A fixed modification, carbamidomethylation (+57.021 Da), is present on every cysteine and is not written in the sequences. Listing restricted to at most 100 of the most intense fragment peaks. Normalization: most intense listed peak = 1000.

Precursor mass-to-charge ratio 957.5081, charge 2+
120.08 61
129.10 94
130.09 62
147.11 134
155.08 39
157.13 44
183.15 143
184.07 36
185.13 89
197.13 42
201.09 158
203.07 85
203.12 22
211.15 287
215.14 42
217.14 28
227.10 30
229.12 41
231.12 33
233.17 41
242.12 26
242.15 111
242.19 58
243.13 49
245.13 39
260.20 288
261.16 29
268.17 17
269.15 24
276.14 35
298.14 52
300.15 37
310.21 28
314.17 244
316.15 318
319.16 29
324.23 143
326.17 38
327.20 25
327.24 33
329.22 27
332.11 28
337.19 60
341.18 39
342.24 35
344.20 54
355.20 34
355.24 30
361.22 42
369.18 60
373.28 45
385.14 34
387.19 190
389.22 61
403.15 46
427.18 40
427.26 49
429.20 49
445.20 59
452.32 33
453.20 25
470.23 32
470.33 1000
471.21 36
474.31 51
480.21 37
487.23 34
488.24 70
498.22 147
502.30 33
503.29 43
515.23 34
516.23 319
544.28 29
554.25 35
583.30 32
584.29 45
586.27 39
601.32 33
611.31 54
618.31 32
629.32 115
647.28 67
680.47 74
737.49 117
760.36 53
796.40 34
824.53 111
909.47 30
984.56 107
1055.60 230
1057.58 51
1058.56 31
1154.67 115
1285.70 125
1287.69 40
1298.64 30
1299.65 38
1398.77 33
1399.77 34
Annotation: 147.11 is y1 +K | 260.20 is y2 +L | 373.28 is y3 +L | 470.33 is y4 +P | 680.47 is y6 +PI | 737.49 is y7 +G | 824.53 is y8 +S | 984.56 is y9 +C | 1055.60 is y10 +A | 1154.67 is y11 +V | 1285.70 is y12 +M | 203.07 is b2 +SD | 316.15 is b3 +L | 387.19 is b4 +A | 516.23 is b5 +E | 760.36 is b7 +IM | 129.10 is y1-H2O | 130.09 is y1-NH3 | 242.19 is y2-H2O | 452.32 is y4-H2O | 298.14 is b3-H2O | 369.18 is b4-H2O | 498.22 is b5-H2O | 611.31 is b6-H2O | 488.24 is a5 | 155.08 is internal GP | 157.13 is internal LA-CO | 183.15 is internal PI-CO | 185.13 is internal LA | 201.09 is internal AE | 203.12 is internal MV-CO | 211.15 is internal PI | 215.14 is internal EI-CO | 217.14 is internal IM-CO | 229.12 is internal DL | 231.12 is internal MV | 242.12 is internal SGP | 243.13 is internal EI | 245.13 is internal IM | 268.17 is internal GPI | 300.15 is internal DLA | 314.17 is internal LAE | 324.23 is internal IPL | 344.20 is internal IMV | 355.20 is internal SGPI | 427.26 is internal LAEI
Match: SDLAEIMVACSGPIPLLK
Confidence: very high, 99%
Other contenders: nothing close
Modifications: only the fixed ones
Elemental formula: C84H144N20O26S2
Calculated mass: 1913.0002 Da
Mass error: +0.8 ppm
Bonds covered: 15 of 17
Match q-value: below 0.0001
Protein match: Phosphoribosylformylglycinamidine cyclo-ligase (NCU00177, Q7RXB0)
Organism: Neurospora crassa
Precursor neutral mass: 1913.002 Da
Order not fixed by the main ion series: S1-D2, P13-I14

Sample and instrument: The sample originates from Neurospora crassa. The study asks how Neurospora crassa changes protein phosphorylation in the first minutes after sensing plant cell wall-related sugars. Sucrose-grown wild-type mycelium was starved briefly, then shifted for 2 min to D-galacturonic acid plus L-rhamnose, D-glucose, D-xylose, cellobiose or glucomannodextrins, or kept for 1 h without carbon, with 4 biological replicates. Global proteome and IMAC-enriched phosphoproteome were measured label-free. Cleavage enzyme: trypsin. Measurements were performed with Q Exactive as the instrument.